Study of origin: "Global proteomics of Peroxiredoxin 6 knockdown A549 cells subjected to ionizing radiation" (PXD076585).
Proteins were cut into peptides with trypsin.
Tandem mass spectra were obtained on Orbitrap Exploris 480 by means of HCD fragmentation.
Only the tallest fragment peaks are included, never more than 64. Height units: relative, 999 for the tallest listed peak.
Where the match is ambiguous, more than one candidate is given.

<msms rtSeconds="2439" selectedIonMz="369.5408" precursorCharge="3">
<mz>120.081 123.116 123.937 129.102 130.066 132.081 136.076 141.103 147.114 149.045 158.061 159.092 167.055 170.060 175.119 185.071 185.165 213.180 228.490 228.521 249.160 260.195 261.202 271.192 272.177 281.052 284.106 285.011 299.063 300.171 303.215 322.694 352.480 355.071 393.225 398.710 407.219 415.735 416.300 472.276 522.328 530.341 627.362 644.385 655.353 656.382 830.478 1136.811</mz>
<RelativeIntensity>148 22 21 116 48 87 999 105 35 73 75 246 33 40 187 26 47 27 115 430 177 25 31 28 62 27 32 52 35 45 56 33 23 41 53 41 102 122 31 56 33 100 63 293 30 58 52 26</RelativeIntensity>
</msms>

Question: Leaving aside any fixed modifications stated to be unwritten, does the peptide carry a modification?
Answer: Nope.

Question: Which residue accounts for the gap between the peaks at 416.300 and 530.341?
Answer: Gap 114.041: asparagine (N), residue mass 114.043.

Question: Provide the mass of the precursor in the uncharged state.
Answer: Multiplying (m/z − 1.00728) by 3 gives a neutral mass of 1105.601 Da.

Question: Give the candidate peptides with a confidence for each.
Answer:
* YLWNNIKR [0.99]

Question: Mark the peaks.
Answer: {"imm(Y)": 136.076, "y5": 644.385, "imm(W)": 159.092, "y1": 175.119, "a2": 249.160, "y6^2": 415.735, "y6-NH3^2": 407.219, "y4": 530.341, "y5-NH3": 627.362, "int. LW-CO": 272.177, "y2": 303.215, "y7^2": 472.276, "y6": 830.478, "int. LW": 300.171, "y5^2": 322.694, "y3": 416.300}

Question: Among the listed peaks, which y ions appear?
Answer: y1, y2, y3, y4, y5, y6 and y7.